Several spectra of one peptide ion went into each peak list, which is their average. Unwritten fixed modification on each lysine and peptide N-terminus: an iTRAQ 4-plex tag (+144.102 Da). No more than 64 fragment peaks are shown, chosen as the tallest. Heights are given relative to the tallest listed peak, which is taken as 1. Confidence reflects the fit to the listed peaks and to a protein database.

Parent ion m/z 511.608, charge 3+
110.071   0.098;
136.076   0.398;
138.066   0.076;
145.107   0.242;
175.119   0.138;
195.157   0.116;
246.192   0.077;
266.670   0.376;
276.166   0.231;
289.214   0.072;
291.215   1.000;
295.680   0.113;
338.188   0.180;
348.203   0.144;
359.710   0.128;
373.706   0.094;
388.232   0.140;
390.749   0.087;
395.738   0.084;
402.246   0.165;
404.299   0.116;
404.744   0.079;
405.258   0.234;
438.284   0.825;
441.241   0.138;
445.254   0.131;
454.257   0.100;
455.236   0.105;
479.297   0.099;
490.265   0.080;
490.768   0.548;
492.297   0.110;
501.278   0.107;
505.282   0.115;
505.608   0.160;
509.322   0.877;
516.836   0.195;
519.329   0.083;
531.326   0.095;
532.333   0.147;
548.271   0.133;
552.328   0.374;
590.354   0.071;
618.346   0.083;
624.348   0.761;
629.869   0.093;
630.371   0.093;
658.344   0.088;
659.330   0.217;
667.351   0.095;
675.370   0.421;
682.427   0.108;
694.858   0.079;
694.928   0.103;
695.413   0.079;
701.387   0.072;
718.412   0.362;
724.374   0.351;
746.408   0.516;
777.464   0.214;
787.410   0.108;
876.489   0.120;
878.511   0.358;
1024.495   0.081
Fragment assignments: y1 291.22; y2 438.28; y3 509.32; y4 624.35; y5 787.41; b4 618.35; b5 675.37; b5++ 338.19; b6 746.41; b6++ 373.71; b7++ 455.24; b8 1024.50; b9++ 548.27; y3-NH3 492.30; b5-NH3 658.34; a4 590.35; a6 718.41; prec-H2O+++ 505.61; imm(Y) 136.08; intact tag 145.11
Ranking:
#1 RPGYGAYDAFK, probability 99%
Theoretical neutral mass: 1531.8027 Da; Bond coverage: 7 of 10; Order taken from the database: R1-Y4

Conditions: This one is from Plasmodium falciparum. Fragmentation was carried out by HCD.